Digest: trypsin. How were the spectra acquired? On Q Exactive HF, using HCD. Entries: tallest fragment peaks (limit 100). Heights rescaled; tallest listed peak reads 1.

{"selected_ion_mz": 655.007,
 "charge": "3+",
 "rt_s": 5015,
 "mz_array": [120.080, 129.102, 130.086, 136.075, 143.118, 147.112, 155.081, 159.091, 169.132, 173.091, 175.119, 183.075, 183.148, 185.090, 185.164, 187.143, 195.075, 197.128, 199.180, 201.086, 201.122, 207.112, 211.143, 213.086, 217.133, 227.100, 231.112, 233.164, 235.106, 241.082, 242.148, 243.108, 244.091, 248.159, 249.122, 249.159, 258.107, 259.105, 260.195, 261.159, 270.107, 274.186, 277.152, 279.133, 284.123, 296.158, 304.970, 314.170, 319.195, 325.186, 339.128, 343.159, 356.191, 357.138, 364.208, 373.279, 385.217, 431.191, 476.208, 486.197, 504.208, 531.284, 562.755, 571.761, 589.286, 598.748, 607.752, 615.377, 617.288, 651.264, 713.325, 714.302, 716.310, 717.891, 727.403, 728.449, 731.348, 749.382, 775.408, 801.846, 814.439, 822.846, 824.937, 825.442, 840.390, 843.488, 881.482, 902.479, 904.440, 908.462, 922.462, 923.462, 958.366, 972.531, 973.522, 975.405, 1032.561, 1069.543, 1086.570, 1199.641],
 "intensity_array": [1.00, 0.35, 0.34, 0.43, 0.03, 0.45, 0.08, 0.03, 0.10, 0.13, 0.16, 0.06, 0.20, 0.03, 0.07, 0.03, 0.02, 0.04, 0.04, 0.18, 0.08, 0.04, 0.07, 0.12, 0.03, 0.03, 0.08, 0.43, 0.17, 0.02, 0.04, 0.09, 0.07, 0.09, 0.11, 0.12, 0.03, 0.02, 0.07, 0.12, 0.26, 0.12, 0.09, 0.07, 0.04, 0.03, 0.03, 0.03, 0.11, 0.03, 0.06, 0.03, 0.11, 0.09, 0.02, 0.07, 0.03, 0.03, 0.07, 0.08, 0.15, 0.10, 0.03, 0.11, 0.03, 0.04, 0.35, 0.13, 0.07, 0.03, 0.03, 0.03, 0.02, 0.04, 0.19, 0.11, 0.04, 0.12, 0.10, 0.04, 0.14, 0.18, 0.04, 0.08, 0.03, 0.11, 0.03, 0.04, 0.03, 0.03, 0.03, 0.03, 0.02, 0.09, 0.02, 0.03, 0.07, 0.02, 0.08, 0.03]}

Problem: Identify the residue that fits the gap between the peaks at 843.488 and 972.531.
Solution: The peaks are 129.043 apart, matching glutamate (E) with residue mass 129.043.

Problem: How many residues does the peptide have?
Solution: A total of 17 residues.

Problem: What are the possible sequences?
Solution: FLPGDSFLNEDLNQLIK - 99%

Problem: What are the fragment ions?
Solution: 147.112 [y1], 260.195 [y2], 373.279 [y3], 187.143 [y3 2+], 615.377 [y5], 843.488 [y7], 972.531 [y8], 1086.570 [y9], 908.462 [y16 2+], 261.159 [b2], 617.288 [b6], 129.102 [y1-H2O], 130.086 [y1-NH3], 1069.543 [y9-NH3], 233.164 [a2], 270.107 [internal PGD], 343.159 [internal DLN], 356.191 [internal LNQ], 357.138 [internal PGDS], 504.208 [internal PGDSF], 120.080 [Imm-F]

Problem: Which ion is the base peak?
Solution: At m/z 120.080: Imm-F, corresponding to the immonium ion of phenylalanine.

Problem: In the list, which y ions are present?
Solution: y1, y2, y3, y5, y7, y8, y9 and y16.